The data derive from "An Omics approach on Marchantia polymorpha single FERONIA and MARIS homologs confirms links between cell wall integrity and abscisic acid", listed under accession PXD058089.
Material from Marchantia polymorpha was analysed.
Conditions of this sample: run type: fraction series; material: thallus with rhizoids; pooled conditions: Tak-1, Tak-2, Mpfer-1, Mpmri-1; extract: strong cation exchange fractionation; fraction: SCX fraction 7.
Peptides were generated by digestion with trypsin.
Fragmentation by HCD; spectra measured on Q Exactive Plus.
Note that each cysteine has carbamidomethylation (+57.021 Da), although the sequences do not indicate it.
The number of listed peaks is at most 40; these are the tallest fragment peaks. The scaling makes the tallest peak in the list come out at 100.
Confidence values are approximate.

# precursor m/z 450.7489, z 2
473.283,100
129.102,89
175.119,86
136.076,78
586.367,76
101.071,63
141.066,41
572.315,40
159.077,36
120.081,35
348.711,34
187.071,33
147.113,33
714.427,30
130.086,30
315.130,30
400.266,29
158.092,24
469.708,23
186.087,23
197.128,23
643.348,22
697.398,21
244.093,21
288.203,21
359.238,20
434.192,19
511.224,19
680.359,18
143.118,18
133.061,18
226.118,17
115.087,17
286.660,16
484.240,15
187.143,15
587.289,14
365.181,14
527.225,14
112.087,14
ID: ADQINALR
ID confidence: 0.98
Modifications: none | Chemical formula: C37H65N13O13 | Calculated monoisotopic mass: 899.4825 Da | Organism: Marchantia polymorpha | Measured neutral mass: 899.483 Da | Order taken from the database: A1-D2
Ion assignments: 175.119 = y1 +R, 288.203 = y2 +L, 359.238 = y3 +A, 473.283 = y4 +N, 586.367 = y5 +I, 714.427 = y6 +Q, 187.071 = b2 +AD, 315.130 = b3 +Q, 158.092 = y1-NH3, 697.398 = y6-NH3, 159.077 = a2, 101.071 = Q immonium, 112.087 = R-NH3 immonium